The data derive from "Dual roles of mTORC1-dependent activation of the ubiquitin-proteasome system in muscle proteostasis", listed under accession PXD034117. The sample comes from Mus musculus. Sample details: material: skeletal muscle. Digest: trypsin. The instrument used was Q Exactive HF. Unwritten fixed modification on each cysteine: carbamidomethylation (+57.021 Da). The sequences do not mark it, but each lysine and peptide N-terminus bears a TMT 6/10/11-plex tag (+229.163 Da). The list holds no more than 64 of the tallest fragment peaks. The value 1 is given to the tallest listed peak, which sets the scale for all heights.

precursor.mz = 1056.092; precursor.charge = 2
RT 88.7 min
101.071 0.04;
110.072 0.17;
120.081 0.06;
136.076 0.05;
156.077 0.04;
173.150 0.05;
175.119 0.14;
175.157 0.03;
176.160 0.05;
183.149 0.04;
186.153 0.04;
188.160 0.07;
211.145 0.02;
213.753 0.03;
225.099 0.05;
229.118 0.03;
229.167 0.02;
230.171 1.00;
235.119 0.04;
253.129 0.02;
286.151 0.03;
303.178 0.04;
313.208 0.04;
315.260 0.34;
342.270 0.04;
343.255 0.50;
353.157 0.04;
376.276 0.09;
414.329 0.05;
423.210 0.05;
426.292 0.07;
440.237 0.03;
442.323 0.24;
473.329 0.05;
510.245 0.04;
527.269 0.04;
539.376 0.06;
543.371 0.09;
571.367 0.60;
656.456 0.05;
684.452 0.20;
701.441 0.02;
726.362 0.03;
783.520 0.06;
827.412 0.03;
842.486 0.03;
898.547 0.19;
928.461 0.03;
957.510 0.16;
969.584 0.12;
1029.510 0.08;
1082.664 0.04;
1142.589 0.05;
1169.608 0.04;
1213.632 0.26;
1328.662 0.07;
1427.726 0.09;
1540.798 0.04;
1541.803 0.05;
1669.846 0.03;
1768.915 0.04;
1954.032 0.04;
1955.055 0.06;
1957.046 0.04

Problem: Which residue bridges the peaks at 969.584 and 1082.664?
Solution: Here the gap is 113.080, a match for leucine or isoleucine (L/I) with its residue mass of 113.084.

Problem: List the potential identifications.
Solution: IVEIVDAITTTAQSHQR
Estimated probability: 0.99

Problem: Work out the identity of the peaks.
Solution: 101.071 [imm. Q] | 110.072 [imm. H] | 175.119 [y1] | 225.099 [int SH] | 229.118 [int VE] | 230.171 [intact tag] | 286.151 [y2-17] | 303.178 [y2] | 315.260 [a1] | 343.255 [b1] | 353.157 [int QSH] | 414.329 [a2] | 423.210 [y3-17] | 440.237 [y3] | 442.323 [b2] | 510.245 [y4-17] | 527.269 [y4] | 543.371 [a3] | 571.367 [b3] | 656.456 [a4] | 684.452 [b4] | 726.362 [y6] | 783.520 [b5] | 827.412 [y7] | 898.547 [b6] | 928.461 [y8] | 969.584 [b7] | 1029.510 [y9] | 1082.664 [b8] | 1142.589 [y10] | 1213.632 [y11] | 1328.662 [y12] | 1427.726 [y13] | 1540.798 [y14] | 1541.803 [y14 M+1] | 1669.846 [y15] | 1768.915 [y16]

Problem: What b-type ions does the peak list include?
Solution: b1, b2, b3, b4, b5, b6, b7 and b8.

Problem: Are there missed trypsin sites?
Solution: None present.